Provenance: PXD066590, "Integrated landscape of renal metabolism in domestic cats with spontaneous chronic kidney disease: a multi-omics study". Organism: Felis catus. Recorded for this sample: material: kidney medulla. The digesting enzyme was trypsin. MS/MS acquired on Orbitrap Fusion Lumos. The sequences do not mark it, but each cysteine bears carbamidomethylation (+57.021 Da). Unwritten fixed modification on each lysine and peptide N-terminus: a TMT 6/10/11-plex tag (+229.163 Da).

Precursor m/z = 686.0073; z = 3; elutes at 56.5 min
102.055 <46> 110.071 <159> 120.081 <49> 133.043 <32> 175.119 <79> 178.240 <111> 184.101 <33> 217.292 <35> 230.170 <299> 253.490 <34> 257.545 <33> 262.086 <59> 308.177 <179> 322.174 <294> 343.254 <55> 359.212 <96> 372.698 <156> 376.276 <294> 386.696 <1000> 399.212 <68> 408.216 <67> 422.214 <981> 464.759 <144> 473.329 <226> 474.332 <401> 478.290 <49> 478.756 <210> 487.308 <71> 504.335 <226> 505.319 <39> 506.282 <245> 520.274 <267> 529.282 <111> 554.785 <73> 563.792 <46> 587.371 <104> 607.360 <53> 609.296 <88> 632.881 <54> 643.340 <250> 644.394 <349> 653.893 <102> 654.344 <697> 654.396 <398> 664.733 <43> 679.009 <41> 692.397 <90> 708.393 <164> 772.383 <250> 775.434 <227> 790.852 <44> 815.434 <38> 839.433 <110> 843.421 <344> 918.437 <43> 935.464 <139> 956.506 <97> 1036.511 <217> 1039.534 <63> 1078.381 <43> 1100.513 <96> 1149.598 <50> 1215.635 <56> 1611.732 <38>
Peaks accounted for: 376.276 y1 +K | 504.335 y2 +Q | 708.393 y4 +GM[Oxidation] | 839.433 y5 +M | 1100.513 y7 +TC | 359.212 b1 +E | 506.282 b2 +F | 643.340 b3 +H | 322.174 b3++ | 772.383 b4 +E | 386.696 b4++ | 843.421 b5 +A | 422.214 b5++ | 956.506 b6 +I | 478.756 b6++ | 529.282 b7++ +T | 609.296 b8++ +C | 487.308 y2-NH3 | 587.371 y3-CH4SO | 644.394 y4-CH4SO | 775.434 y5-CH4SO | 935.464 y6-CH4SO | 1036.511 y7-CH4SO | 1149.598 y8-CH4SO | 1039.534 b7-H2O | 520.274 b7-H2O++ | 478.290 a2 | 262.086 int(TC) | 102.055 immonium E | 110.071 immonium H | 120.081 immonium F | 133.043 immonium C(cam) | 230.170 tag ion
ID: EFHEAITCMGM[Oxidation]QK
Estimated confidence: 65%
Other possibilities: EFHEAITCM[Oxidation]GMQK - 30%
Observed mass: 2055.000 Da